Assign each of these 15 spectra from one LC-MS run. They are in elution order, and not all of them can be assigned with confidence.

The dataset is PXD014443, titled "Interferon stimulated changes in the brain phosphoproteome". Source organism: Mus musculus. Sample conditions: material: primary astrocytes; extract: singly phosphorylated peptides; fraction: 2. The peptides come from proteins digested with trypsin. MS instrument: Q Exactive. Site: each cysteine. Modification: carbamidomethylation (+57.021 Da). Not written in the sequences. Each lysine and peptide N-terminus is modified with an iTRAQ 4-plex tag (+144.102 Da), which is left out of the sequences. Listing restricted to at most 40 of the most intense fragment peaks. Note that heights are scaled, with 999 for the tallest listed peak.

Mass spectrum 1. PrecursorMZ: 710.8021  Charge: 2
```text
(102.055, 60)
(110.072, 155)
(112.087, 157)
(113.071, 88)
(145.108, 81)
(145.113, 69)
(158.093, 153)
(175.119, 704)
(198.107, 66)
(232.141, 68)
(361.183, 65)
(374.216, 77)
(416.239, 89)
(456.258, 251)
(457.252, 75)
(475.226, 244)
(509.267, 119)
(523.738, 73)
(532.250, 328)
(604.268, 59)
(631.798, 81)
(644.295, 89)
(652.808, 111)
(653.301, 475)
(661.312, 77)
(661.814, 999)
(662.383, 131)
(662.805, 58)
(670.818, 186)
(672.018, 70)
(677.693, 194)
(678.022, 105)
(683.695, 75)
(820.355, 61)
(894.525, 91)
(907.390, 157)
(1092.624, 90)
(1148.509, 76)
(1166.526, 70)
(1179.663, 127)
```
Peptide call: DRSFS(ph)ENGER
Assignment confidence: highly likely, 85%
Other candidates: DRS(ph)FSENGER - less likely, 10%
The peaks do not settle the modification site.
Monoisotopic mass: 1419.5902 Da; Intensity explained: 52%
Fragment assignments, taking the likeliest candidate: 102.055 Imm-E | 112.087 Imm-R-17 | 145.108 tag ion | 158.093 y1-17 | 175.119 y1 | 232.141 a1 | 361.183 y3 | 416.239 b2 | 475.226 y4 | 532.250 y9-98^2 | 604.268 y5 | 661.814 precursor-98^2 | 820.355 y7-98 | 907.390 y8-98 | 1148.509 b9-98

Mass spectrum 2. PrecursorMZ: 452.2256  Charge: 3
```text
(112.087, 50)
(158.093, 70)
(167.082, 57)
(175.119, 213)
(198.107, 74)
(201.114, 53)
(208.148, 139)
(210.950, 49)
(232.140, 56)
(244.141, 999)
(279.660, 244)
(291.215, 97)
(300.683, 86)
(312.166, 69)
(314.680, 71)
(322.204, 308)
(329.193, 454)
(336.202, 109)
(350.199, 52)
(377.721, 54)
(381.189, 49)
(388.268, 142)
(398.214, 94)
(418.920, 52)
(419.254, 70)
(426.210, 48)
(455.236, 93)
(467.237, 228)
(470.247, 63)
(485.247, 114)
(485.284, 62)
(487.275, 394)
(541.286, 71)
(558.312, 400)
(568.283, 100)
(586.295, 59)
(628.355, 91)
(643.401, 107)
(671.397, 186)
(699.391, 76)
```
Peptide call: RADALTSS(ph)PGR
Assignment confidence: highly likely, 90%
Monoisotopic mass: 1353.6524 Da; Intensity explained: 66%
Fragment assignments: 112.087 Imm-R-17 | 158.093 y1-17 | 175.119 y1 | 232.140 y2 | 244.141 b3^2 | 279.660 b4^2 | 312.166 y3-17 | 329.193 y3 | 336.202 b5^2 | 377.721 b6-18^2 | 398.214 y4-98 | 470.247 b3-17 | 485.247 y5-98 | 487.275 b3 | 541.286 b4-17 | 558.312 b4 | 586.295 y6-98 | 643.401 a5 | 671.397 b5

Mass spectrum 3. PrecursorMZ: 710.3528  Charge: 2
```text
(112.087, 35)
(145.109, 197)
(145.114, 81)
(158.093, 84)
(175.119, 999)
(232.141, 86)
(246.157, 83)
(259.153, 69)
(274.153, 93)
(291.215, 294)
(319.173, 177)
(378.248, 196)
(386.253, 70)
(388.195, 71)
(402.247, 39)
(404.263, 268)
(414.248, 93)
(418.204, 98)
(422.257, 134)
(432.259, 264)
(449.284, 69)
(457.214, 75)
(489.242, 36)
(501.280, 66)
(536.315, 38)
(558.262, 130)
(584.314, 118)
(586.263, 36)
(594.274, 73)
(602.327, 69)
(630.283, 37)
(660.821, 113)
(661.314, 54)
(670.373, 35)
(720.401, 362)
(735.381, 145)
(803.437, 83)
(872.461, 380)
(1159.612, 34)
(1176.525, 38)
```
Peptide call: SSLST(ph)PSSASK
Assignment confidence: more likely than not, 75%
Other candidates: SSLS(ph)TPSSASK - less likely, 25%
The peaks do not settle the modification site.
Fragment assignments, taking the likeliest candidate: 145.109 tag ion | 232.141 b1 | 291.215 y1 | 319.173 b2 | 378.248 y2 | 404.263 a3 | 414.248 b3-18 | 432.259 b3 | 449.284 y3 | 501.280 b4-18 | 536.315 y4 | 602.327 b5-98 | 720.401 y6 | 803.437 y7-98

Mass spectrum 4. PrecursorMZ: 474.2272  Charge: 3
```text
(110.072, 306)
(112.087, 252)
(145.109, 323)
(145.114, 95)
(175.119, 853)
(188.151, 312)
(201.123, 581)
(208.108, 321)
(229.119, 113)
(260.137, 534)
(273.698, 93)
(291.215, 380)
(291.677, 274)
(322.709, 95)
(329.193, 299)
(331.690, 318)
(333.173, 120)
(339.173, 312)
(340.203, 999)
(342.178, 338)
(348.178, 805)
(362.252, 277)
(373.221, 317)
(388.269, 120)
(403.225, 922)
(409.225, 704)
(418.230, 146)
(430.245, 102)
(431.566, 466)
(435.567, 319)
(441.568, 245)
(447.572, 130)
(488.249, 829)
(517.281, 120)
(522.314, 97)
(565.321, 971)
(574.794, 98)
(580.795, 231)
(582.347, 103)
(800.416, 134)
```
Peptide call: DLDSS(ph)PPRGPR
Assignment confidence: more likely than not, 75%
Other candidates: DLDS(ph)SPPRGPR - less likely, 20%
The peaks do not settle the modification site.
Fragment assignments, taking the likeliest candidate: 112.087 Imm-R-17 | 145.109 tag ion | 175.119 y1 | 201.123 int LD-28 | 229.119 int LD | 260.137 b1 | 291.677 y5^2 | 329.193 y3 | 331.690 y6-17^2 | 340.203 y6^2 | 373.221 b2 | 418.230 y8-98^2 | 441.568 precursor-98^3 | 488.249 b3 | 565.321 y5-17 | 574.794 b10-98^2 | 582.347 y5

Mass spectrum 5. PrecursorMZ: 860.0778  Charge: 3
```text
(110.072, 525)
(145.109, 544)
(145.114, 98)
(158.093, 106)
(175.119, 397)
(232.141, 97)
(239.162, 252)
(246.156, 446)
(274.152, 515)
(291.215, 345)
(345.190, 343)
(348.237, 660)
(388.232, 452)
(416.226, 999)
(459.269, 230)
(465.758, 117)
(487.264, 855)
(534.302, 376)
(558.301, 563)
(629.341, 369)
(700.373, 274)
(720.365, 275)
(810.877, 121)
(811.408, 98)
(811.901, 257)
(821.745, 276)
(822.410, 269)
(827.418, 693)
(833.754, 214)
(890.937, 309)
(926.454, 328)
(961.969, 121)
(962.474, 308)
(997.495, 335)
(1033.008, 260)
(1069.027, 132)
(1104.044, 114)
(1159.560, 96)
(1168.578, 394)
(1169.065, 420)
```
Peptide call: EAAAAAAHQQALREES(ph)GEGEKG
Assignment confidence: almost certain, 99%
Monoisotopic mass: 2577.2064 Da; Intensity explained: 73%; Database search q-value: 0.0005
Fragment assignments: 110.072 Imm-H | 145.109 tag ion | 246.156 a1 | 274.152 b1 | 345.190 b2 | 348.237 y2 | 388.232 a3 | 416.226 b3 | 459.269 y3-18 | 487.264 b4 | 534.302 y4 | 558.301 b5 | 629.341 b6 | 700.373 b7 | 720.365 y6 | 822.410 y14-98^2 | 827.418 precursor-98^3 | 890.937 y15-98^2 | 926.454 y16-98^2 | 961.969 y17-98^2 | 997.495 y18-98^2 | 1033.008 y19-98^2 | 1104.044 y21-98^2

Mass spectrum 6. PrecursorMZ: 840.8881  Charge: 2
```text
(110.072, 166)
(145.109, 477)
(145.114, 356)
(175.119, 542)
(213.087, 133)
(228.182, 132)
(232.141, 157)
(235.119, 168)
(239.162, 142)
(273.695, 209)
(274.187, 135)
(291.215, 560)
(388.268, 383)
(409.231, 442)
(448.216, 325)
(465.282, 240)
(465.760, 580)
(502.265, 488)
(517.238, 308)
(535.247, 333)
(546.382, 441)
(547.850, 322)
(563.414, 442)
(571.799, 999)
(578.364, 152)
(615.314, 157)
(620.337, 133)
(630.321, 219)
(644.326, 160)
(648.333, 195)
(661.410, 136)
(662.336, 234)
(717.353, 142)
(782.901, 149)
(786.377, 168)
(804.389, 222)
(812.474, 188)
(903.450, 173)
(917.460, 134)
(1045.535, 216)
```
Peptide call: SSESLSSVPSS(ph)PHR
Assignment confidence: more likely than not, 70%
Other candidates: SSESLSSVPS(ph)SPHR - less likely, 15%; SSESLSS(ph)VPSSPHR - less likely, 10%
The peaks do not settle the modification site.
Fragment assignments, taking the likeliest candidate: 110.072 Imm-H | 145.109 tag ion | 175.119 y1 | 232.141 b1 | 409.231 y3 | 448.216 b3 | 517.238 b4-18 | 535.247 b4 | 620.337 a5 | 630.321 b5-18 | 648.333 b5 | 662.336 y6-98 | 717.353 b6-18 | 804.389 b7-18 | 903.450 b8-18

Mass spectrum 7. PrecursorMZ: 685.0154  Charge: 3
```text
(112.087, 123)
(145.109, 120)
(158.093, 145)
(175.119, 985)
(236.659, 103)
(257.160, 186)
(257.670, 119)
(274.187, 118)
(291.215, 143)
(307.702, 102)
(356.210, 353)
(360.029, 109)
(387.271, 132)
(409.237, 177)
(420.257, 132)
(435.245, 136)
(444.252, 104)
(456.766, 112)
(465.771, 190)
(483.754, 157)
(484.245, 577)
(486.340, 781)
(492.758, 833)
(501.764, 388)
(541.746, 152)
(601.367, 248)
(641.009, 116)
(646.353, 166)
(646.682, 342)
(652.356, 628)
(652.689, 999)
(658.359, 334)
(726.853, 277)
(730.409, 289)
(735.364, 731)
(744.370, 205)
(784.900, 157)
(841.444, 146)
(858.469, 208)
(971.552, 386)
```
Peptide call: GRRQS(ph)GTDLQEDVIVR
Assignment confidence: highly likely, 95%
Monoisotopic mass: 2052.0235 Da; Intensity explained: 68%; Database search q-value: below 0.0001
Fragment assignments: 112.087 Imm-R-17 | 145.109 tag ion | 158.093 y1-17 | 175.119 y1 | 257.160 y2-17 | 257.670 b3^2 | 274.187 y2 | 356.210 b5-98^2 | 387.271 y3 | 435.245 b7-98^2 | 486.340 y4 | 492.758 b8-98^2 | 541.746 b8^2 | 601.367 y5 | 652.356 precursor-98^3 | 652.689 precursor-98^3 iso1 | 730.409 y6 | 735.364 b12-98^2 | 784.900 b13-98^2 | 841.444 y7-17 | 858.469 y7 | 971.552 y8

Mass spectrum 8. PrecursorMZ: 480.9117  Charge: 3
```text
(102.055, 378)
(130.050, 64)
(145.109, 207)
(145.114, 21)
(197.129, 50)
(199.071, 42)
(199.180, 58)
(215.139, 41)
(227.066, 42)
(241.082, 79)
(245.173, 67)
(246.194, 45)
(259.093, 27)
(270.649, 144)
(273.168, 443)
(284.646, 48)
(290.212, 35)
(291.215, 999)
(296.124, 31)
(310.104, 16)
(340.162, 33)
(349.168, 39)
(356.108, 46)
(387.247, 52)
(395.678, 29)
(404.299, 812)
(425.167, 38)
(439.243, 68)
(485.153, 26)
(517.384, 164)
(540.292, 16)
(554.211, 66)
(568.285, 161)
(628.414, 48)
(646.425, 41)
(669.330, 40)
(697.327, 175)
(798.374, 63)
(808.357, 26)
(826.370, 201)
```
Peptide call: QPS(ph)EEEIIK
Assignment confidence: almost certain, 99%
Monoisotopic mass: 1439.7153 Da; Intensity explained: 78%; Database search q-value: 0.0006
Fragment assignments: 102.055 Imm-E | 145.109 tag ion | 241.082 int EE-18 | 245.173 a1 | 259.093 int EE | 273.168 b1 | 291.215 y1 | 404.299 y2 | 439.243 b3-98 | 517.384 y3 | 568.285 b4-98 | 628.414 y4-18 | 646.425 y4 | 697.327 b5-98 | 826.370 b6-98

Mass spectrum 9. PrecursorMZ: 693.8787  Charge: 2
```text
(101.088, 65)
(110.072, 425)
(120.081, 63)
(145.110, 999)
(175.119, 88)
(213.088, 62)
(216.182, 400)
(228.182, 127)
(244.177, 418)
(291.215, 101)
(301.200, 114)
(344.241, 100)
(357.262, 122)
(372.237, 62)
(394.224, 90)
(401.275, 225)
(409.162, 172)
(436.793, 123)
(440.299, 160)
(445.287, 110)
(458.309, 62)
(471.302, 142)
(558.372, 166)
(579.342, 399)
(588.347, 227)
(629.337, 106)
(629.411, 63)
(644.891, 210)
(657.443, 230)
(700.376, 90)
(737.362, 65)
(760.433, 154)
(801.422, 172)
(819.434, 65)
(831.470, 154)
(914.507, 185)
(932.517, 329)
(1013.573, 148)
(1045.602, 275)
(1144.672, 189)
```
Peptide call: VLTAKAS(ph)TDL
Assignment confidence: highly likely, 90%
Other candidates: VLTAKAST(ph)DL - less likely, 10%
The peaks do not settle the modification site.
Monoisotopic mass: 1385.7411 Da; Intensity explained: 61%; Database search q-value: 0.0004
Fragment assignments, taking the likeliest candidate: 145.110 tag ion | 216.182 a1 | 244.177 b1 | 344.241 int AK | 357.262 b2 | 401.275 b5^2 | 436.793 b6^2 | 440.299 b3-18 | 445.287 int TAK | 458.309 b3 | 471.302 b7-98^2 | 558.372 int LTAK | 579.342 b9-98^2 | 644.891 precursor-98^2 | 760.433 y6-98 | 831.470 y7-98 | 932.517 y8-98 | 1045.602 y9-98

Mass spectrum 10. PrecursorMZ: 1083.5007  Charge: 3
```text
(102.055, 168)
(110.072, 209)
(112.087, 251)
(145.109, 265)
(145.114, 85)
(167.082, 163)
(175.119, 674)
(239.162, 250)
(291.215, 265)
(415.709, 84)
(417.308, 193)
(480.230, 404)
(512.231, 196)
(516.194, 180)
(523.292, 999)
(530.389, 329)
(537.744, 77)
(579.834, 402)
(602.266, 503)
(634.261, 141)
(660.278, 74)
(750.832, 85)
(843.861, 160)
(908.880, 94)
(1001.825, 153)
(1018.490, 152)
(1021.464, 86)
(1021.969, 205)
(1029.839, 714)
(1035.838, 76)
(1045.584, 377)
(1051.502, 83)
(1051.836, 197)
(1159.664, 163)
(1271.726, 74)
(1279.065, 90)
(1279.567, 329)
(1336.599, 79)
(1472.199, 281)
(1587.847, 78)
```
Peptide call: KLPSESDLLEGEVT(ph)DEDEEAEM(ox)SRR
Assignment confidence: highly likely, 85%
Other candidates: other - less likely, 15%
Monoisotopic mass: 3247.4683 Da; Intensity explained: 55%; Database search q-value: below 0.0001
Fragment assignments: 102.055 Imm-E | 112.087 Imm-R-17 | 145.109 tag ion | 175.119 y1 | 417.308 b1 | 480.230 y8-64^2 | 512.231 y8^2 | 516.194 int PSESD | 523.292 b7^2 | 530.389 b2 | 579.834 b8^2 | 602.266 y10-64^2 | 634.261 y10^2 | 1045.584 b7 | 1271.726 b9

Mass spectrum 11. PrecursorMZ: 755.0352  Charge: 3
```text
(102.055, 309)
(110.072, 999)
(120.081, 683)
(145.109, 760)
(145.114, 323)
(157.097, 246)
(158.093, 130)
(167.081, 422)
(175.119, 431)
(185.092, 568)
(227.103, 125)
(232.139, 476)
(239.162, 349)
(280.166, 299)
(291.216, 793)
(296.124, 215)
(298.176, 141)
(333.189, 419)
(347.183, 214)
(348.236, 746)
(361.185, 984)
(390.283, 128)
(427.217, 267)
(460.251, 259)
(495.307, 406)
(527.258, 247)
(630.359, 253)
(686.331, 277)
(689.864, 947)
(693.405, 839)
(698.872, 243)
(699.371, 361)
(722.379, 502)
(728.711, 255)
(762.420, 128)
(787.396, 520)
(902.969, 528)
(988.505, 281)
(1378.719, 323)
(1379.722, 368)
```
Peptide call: SEPSLEPESFRS(ph)PTFGK
Assignment confidence: highly likely, 90%
Other candidates: SEPSLEPES(ph)FRSPTFGK - less likely, 5%
The peaks do not settle the modification site.
Monoisotopic mass: 2262.0813 Da; Intensity explained: 72%
Fragment assignments, taking the likeliest candidate: 102.055 Imm-E | 120.081 Imm-F | 145.109 tag ion | 157.097 int PS-28 | 167.081 int PS-18 | 185.092 int PS | 227.103 int EP | 232.139 b1 | 280.166 int PSL-18 | 291.216 y1 | 298.176 int PSL | 333.189 a2 | 348.236 y2 | 361.185 b2 | 427.217 int EPSL | 495.307 y3 | 527.258 b4-18 | 689.864 y11-98^2 | 693.405 y5 | 722.379 precursor-98^3 | 762.420 y6-98 | 787.396 b6 | 902.969 y15-98^2 | 1378.719 y11-98 | 1379.722 y11-98 iso1

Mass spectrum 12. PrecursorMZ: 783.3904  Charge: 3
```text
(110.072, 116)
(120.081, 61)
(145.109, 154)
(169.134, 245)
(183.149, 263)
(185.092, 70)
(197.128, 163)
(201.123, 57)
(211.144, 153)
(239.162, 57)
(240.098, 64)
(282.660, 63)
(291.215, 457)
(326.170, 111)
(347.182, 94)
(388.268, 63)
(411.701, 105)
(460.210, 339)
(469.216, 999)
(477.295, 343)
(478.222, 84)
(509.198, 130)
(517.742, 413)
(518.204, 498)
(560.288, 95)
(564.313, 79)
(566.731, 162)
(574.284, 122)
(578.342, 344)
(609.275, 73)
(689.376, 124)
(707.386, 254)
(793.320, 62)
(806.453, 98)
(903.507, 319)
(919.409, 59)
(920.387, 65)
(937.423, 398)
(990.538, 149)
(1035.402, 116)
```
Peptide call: HRGS(ph)EEDPLLSPVETWK
Assignment confidence: almost certain, 99%
Monoisotopic mass: 2347.1453 Da; Intensity explained: 87%; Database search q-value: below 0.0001
Fragment assignments: 110.072 Imm-H | 145.109 tag ion | 169.134 int PV-28 | 183.149 int PL-28 | 185.092 int SP | 197.128 int PV | 201.123 int LS | 211.144 int PL | 282.660 b4-98^2 | 291.215 y1 | 326.170 int DPL | 347.182 b5-98^2 | 411.701 b6-98^2 | 469.216 b7-98^2 | 477.295 y2 | 509.198 b7-18^2 | 517.742 b8-98^2 | 518.204 b7^2 | 564.313 b4-98 | 566.731 b8^2 | 574.284 b9-98^2 | 578.342 y3 | 689.376 y4-18 | 707.386 y4 | 806.453 y5 | 903.507 y6 | 937.423 b7-98 | 990.538 y7 | 1035.402 b7

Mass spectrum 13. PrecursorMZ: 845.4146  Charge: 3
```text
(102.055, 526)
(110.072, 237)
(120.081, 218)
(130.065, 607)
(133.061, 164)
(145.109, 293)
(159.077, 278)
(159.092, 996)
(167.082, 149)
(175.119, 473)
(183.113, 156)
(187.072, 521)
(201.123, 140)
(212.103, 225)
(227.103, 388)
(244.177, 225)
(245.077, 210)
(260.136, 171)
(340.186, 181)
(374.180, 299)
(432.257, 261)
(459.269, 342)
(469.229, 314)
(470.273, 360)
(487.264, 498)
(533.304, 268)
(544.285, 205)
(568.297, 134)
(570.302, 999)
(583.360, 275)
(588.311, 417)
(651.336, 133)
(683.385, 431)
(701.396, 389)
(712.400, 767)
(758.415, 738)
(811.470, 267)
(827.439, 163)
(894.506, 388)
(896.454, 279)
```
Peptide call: VPEIEVTVEGPNNSS(ph)PQTSAVR
Assignment confidence: more likely than not, 65%
Other candidates: VPEIEVT(ph)VEGPNNSSPQTSAVR - less likely, 20%; other - less likely, 15%
The peaks do not settle the modification site.
Fragment assignments, taking the likeliest candidate: 102.055 Imm-E | 145.109 tag ion | 175.119 y1 | 244.177 b1 | 340.186 int PEI | 432.257 y4 | 469.229 int PEIE | 470.273 b3 | 533.304 y5 | 568.297 int PEIEV | 583.360 b4 | 712.400 b5 | 758.415 y7 | 811.470 b6 | 827.439 y8-98 | 894.506 b7-18

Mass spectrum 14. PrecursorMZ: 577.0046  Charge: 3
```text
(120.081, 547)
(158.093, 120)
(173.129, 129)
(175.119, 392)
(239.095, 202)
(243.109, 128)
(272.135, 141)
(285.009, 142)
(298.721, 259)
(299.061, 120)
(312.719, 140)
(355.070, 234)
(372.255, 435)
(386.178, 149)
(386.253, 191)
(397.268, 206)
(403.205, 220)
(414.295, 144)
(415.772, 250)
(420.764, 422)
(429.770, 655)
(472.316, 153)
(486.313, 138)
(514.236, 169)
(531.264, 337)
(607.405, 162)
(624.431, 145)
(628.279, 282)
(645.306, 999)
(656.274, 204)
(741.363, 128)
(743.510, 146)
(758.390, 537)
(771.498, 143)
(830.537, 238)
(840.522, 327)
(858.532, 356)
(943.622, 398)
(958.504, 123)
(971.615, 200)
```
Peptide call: LRPLFSLLNQNNR
Assignment confidence: almost certain, 99%
Monoisotopic mass: 1727.9917 Da; Intensity explained: 78%; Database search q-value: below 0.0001
Fragment assignments: 120.081 Imm-F | 158.093 y1-17 | 175.119 y1 | 243.109 int NQ | 272.135 y2-17 | 312.719 b4^2 | 386.178 y3-17 | 386.253 b5^2 | 397.268 b2-17 | 403.205 y3 | 414.295 b2 | 420.764 b6-18^2 | 429.770 b6^2 | 486.313 b7^2 | 514.236 y4-17 | 531.264 y4 | 607.405 b4-17 | 624.431 b4 | 628.279 y5-17 | 645.306 y5 | 741.363 y6-17 | 758.390 y6 | 771.498 b5 | 830.537 a6 | 840.522 b6-18 | 858.532 b6 | 943.622 a7 | 958.504 y8 | 971.615 b7

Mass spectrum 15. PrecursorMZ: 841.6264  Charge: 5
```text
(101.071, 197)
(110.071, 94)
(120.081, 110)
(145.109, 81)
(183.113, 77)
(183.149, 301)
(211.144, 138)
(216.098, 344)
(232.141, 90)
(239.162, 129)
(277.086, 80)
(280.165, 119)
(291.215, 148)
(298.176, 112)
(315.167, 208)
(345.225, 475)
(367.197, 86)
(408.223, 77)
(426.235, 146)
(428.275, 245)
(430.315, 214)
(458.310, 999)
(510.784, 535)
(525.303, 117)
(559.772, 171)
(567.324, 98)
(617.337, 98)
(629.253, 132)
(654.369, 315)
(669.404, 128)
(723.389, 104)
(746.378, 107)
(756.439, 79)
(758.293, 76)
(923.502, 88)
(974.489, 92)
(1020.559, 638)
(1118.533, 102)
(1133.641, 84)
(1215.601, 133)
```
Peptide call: SLLPNSSQDELM(ox)EVEKSEQPLSQVLPSLS(ph)PEHK
Assignment confidence: highly likely, 85%
Other candidates: other - less likely, 15%
Monoisotopic mass: 4203.1024 Da; Intensity explained: 90%
Fragment assignments: 101.071 Imm-Q | 110.071 Imm-H | 145.109 tag ion | 183.149 int LP-28 | 211.144 int LP | 216.098 int SQ | 232.141 b1 | 277.086 int M(ox)E | 280.165 int PLS-18 | 291.215 y1 | 298.176 int PLS | 315.167 int SQV | 345.225 b2 | 426.235 int QPLS | 428.275 y2 | 430.315 a3 | 458.310 b3 | 510.784 y8-98^2 | 525.303 int PLSQV | 559.772 y8^2 | 567.324 y9-98^2 | 617.337 int KSEQ | 629.253 int PNSSQD | 654.369 y4 | 669.404 b5 | 723.389 y5-98 | 756.439 b6 | 923.502 y7-98 | 1020.559 y8-98 | 1118.533 y8 | 1133.641 y9-98 | 1215.601 b10